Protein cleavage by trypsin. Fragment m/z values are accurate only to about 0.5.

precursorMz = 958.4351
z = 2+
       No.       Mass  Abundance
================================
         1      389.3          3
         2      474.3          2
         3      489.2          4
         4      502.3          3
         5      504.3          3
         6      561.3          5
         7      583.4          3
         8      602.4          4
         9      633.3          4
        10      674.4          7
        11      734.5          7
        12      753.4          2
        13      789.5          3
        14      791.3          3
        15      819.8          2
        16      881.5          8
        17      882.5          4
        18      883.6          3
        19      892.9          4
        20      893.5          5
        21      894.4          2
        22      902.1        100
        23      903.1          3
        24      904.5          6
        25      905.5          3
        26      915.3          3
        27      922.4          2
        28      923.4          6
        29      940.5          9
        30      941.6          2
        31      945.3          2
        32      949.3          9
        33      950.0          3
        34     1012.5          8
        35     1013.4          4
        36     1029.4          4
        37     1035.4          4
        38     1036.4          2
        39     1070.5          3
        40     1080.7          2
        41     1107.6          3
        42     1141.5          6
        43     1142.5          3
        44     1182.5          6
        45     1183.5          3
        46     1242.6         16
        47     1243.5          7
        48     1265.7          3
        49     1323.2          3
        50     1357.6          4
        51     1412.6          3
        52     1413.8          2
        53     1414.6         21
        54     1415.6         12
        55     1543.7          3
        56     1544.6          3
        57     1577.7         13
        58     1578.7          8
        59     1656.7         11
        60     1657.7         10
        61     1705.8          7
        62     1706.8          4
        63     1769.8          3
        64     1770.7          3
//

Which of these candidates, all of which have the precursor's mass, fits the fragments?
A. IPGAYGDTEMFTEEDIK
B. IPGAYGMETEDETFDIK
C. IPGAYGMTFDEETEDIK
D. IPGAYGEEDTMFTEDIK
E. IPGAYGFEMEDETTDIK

A, which is IPGAYGDTEMFTEEDIK. b and y ions with a match: 21 for A, 10 for B, 14 for C, 12 for D and 10 for E.

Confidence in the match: firm, 99%
Peak labels: a5 (474.3); b5 (502.3); y4 (504.3); y5 (633.3); b7 (674.4); y6 (734.5); y13++ (789.5); y7 (881.5); y7 isotope (882.5); y16++ (902.1); b9 (904.5); b9 isotope (905.5); parent-H2O++ (949.3); y8 (1012.5); y8 isotope (1013.4); b10 (1035.4); b10 isotope (1036.4); y9 (1141.5); y9 isotope (1142.5); b11 (1182.5); b11 isotope (1183.5); y10 (1242.6); y10 isotope (1243.5); b12-H2O (1265.7); y11 (1357.6); b13 (1412.6); b13 isotope (1413.8); y12 (1414.6); y12 isotope (1415.6); y13 (1577.7); y13 isotope (1578.7); b15 (1656.7); b15 isotope (1657.7); y15 (1705.8); y15 isotope (1706.8); b16 (1769.8); b16 isotope (1770.7)